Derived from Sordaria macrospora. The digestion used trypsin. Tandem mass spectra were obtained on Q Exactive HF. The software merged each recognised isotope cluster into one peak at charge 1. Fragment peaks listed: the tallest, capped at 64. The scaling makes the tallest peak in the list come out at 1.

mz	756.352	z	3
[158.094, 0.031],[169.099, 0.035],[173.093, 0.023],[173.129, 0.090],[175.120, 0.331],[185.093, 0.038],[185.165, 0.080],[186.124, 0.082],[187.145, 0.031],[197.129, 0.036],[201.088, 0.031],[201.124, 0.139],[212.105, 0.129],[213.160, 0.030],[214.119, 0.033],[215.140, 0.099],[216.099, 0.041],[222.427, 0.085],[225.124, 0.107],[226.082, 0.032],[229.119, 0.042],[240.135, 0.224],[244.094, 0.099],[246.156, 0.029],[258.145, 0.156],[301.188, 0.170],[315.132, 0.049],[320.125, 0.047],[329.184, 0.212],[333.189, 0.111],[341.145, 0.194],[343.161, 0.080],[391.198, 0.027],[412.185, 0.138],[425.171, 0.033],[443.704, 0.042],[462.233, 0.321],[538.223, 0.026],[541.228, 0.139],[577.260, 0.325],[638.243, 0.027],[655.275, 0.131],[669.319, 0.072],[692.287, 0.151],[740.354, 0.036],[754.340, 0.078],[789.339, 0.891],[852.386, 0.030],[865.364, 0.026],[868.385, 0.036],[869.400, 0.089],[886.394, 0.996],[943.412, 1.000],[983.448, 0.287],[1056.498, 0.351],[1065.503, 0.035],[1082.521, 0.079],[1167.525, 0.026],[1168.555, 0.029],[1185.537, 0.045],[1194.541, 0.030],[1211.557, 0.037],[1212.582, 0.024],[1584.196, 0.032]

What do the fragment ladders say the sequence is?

The precursor is at m/z 756.352, its charge is 3+, and its neutral mass is 2266.034 Da.

Here is the y series, read from the C-terminus and starting from water plus a proton (19.018):
y1 175.120: +156.102 = R
y2 246.156: +71.036 = A
y3 333.189: +87.033 = S
y4 462.233: +129.044 = E
y5 577.260: +115.027 = D
y6 692.287: +115.027 = D
y7 789.339: +97.052 = P
y8 886.394: +97.055 = P
y9 943.412: +57.018 = G
y10 1056.498: +113.086 = L/I
y11 1185.537: +129.039 = E
Step from the last y ion to MH+: 1081.50 = a stretch that the mass alone does not identify

In the b series, reading runs from the N-terminus and begins at a proton (1.007):
b2 201.124: +200.117 = a gap that may be L/I + S, or T + V (this step gives no order)
b3 258.145: +57.021 = G
b4 329.184: +71.039 = A
b ion 669.319: +340.135 = a stretch that the mass alone does not identify
b ion 740.354: +71.035 = A
b ion 869.400: +129.046 = E
b ion 983.448: +114.048 = N
b ion 1082.521: +99.073 = V
b ion 1211.557: +129.036 = E

These singly charged ions give only part of the sequence: (200.117 Da)GA(340.135 Da)AENVELGPPDDESAR. Read L as L or I.

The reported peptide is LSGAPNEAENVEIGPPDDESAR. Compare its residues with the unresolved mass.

200.117 Da is LS, whose residues add up to 200.116.
340.135 Da is PNE, whose residues add up to 340.138.
Total: 2266.035 Da calculated, 2266.034 Da from the precursor.

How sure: secure
Fragment assignments: y1-NH3 = 158.094; int(AP) = 169.099; int(EA-CO) = 173.093; a2 = 173.129; y1 = 175.120; int(NV-CO) = 186.124; int(EA) = 201.088; b2 = 201.124; int(PN) = 212.105; int(NV) = 214.119; int(SGA) = 216.099; int(NE-H2O) = 226.082; int(VE) = 229.119; b3-H2O = 240.135; int(NE) = 244.094; y2 = 246.156; b3 = 258.145; a4 = 301.188; int(NEA) = 315.132; b4 = 329.184; y3 = 333.189; int(PNE) = 341.145; int(ENV) = 343.161; int(APNE) = 412.185; int(PPDD) = 425.171; y8++ = 443.704; y4 = 462.233; int(PNEAE) = 541.228; y5 = 577.260; b7 = 669.319; y6 = 692.287; b8 = 740.354; y7 = 789.339; b9-NH3 = 852.386; y8-H2O = 868.385; b9 = 869.400; y8 = 886.394; y9 = 943.412; b10 = 983.448; y10 = 1056.498; b11 = 1082.521; y11-H2O = 1167.525; y11 = 1185.537; b12-NH3 = 1194.541; b12 = 1211.557